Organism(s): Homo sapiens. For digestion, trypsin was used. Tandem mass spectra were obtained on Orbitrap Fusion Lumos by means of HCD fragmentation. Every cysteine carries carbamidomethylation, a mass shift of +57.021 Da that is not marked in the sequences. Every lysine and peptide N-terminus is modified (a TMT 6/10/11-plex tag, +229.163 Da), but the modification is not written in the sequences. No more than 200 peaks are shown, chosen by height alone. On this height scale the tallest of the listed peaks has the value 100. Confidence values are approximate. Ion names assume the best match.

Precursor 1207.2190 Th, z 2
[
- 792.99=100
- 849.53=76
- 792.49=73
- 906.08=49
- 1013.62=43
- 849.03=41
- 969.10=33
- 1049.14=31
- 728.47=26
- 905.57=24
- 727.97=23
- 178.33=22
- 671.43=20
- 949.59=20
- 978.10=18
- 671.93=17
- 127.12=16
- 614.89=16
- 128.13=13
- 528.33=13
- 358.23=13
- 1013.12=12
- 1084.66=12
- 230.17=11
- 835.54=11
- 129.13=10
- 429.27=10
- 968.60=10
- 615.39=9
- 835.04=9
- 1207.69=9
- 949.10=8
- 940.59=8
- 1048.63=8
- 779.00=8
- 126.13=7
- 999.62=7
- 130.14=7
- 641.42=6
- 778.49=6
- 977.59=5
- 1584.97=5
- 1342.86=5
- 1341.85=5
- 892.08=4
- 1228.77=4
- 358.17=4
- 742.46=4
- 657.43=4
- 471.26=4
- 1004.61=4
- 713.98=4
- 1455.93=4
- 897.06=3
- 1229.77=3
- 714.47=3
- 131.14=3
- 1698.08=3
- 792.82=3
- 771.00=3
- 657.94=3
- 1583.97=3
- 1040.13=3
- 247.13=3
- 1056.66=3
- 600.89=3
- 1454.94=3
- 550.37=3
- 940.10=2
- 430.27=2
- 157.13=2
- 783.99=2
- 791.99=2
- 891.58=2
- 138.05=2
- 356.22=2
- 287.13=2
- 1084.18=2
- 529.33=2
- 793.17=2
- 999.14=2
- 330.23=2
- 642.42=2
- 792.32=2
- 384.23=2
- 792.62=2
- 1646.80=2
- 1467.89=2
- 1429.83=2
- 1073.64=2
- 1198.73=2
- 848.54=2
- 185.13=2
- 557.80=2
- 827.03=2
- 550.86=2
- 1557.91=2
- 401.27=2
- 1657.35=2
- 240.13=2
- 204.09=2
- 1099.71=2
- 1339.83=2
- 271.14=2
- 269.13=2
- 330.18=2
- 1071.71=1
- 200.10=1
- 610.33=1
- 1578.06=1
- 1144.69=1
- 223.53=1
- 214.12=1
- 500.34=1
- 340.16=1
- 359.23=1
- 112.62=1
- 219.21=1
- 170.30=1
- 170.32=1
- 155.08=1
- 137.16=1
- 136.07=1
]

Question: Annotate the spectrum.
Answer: 247.13 (y2 +LD); 358.23 (b1 +Q); 429.27 (b2 +A); 528.33 (b3 +V); 641.42 (b4 +I); 742.46 (b5 +T); 1099.71 (b6 +K); 1228.77 (b7 +E); 1341.85 (b8 +L); 1454.94 (b9 +I); 727.97 (b9++); 1583.97 (b10 +E); 792.49 (b10++); 849.03 (b11++ +I); 905.57 (b12++ +I); 949.10 (b13++ +S); 977.59 (b14++ +G); 1013.12 (b15++ +A); 1048.63 (b16++ +A); 783.99 (b10-NH3++); 897.06 (b12-NH3++); 940.10 (b13-H2O++); 940.59 (b13-NH3++); 968.60 (b14-H2O++); 969.10 (b14-NH3++); 1004.61 (b15-NH3++); 1040.13 (b16-NH3++); 330.23 (a1); 401.27 (a2); 500.34 (a3); 714.47 (a5); 200.10 (internal GAA); 214.12 (internal AAA); 271.14 (internal GAAA); 287.13 (internal SGAA); 230.17 (tag ion); 126.13 (tag reporter); 127.12 (tag reporter); 128.13 (tag reporter); 129.13 (tag reporter); 130.14 (tag reporter); 131.14 (tag reporter); 359.23 (b1 isotope); 430.27 (b2 isotope); 529.33 (b3 isotope); 642.42 (b4 isotope); 728.47 (b9++ isotope); 792.99 (b10++ isotope); 849.53 (b11++ isotope); 906.08 (b12++ isotope); 1229.77 (b7 isotope); 1342.86 (b8 isotope); 1584.97 (b10 isotope)

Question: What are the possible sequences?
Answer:
* QAVITKELIEIISGAAALD (prob. 0.99)